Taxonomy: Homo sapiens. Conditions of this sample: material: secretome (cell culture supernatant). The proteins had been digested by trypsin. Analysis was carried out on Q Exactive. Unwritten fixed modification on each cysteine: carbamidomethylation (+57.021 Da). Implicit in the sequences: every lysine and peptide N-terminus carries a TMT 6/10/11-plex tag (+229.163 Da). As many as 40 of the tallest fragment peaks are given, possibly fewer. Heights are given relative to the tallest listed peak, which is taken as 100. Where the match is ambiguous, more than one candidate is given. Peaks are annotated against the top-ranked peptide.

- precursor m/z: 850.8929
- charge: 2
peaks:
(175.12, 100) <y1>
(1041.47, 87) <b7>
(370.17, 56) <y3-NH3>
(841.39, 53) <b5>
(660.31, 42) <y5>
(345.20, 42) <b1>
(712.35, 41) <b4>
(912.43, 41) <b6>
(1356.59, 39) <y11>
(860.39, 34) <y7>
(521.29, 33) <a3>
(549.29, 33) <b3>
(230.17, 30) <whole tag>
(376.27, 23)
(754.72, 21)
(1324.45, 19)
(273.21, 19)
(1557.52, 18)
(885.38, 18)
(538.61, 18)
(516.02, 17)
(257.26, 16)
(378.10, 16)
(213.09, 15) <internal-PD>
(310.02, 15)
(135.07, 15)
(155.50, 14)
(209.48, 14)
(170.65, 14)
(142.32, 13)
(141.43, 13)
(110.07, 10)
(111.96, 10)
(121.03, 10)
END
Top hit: DGFYEAELCPDR
Match confidence: 99%
Could also be: none
PTMs: only the fixed ones | Molecular formula: C71[13C]4H110N17[15N]O25S | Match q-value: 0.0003 | Protein's organism: Homo sapiens | Order not fixed by the main ion series: G2-F3, L8-D11